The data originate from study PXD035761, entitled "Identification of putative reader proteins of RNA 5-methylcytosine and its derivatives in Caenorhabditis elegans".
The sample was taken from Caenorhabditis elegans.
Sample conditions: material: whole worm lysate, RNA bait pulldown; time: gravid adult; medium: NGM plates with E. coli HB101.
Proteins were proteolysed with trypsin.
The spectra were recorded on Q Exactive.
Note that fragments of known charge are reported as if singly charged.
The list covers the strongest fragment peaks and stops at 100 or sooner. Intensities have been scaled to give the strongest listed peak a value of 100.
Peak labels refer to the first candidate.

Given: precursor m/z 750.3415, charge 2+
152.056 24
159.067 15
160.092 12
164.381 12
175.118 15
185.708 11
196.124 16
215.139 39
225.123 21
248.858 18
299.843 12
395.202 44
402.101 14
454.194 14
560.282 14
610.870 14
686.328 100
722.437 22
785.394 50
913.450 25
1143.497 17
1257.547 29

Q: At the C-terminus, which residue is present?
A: Arginine, symbol R.

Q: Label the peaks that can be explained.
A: 175.118 -> y1 | 215.139 -> a2 | 225.123 -> b2-18 | 395.202 -> y3 | 454.194 -> b4-18 | 686.328 -> y5 | 785.394 -> y6 | 913.450 -> y7 | 1143.497 -> y9 | 1257.547 -> y10

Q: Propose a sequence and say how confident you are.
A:
#1 ELNDDQVYQGYR: 0.99

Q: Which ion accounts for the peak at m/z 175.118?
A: It is y1 at m/z 175.118: the last residue (R), charge 1+.